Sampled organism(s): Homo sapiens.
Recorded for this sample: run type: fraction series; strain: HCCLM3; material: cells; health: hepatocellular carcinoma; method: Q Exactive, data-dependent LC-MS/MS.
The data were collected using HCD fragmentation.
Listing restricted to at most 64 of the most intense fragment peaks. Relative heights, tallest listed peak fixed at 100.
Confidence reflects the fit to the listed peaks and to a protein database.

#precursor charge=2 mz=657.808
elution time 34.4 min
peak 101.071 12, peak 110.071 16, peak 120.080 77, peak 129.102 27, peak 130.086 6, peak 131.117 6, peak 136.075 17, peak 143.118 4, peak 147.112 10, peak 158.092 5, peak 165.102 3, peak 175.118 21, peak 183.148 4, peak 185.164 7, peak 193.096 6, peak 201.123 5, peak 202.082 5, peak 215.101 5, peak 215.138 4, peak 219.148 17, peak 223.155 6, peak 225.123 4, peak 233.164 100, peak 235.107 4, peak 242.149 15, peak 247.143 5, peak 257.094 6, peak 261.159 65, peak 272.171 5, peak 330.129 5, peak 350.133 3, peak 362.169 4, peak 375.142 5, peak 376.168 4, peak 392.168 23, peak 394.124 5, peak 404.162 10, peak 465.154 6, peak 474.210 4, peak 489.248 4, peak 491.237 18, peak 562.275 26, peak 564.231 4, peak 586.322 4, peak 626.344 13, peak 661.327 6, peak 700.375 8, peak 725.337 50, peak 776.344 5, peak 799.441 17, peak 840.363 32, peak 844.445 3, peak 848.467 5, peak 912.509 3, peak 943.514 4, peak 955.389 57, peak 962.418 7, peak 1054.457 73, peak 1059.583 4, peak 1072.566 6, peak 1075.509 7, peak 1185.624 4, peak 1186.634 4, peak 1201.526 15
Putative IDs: {"IFVDDYAVGC(+57.02)R": "99%"}
Modified residues: carbamidomethylation on C10 | Formula: C58H87N15O18S | Intensity explained: 69% | Precursor neutral mass: 1313.601 Da | Residues whose order the peaks leave open: G9-C10
Assigned peaks: immonium F at 120.080, immonium Y at 136.075, y1-NH3 at 158.092, y1 at 175.118, int(VD) at 215.101, int(FV-CO) at 219.148, a2 at 233.164, int(YA) at 235.107, int(FV) at 247.143, b2 at 261.159, int(VDD) at 330.129, int(DYA) at 350.133, int(FVD) at 362.169, y3-NH3 at 375.142, y3 at 392.168, int(DDY) at 394.124, y4-NH3 at 474.210, y4 at 491.237, y5 at 562.275, y6 at 725.337, y7 at 840.363, y8 at 955.389, y9 at 1054.457, y10 at 1201.526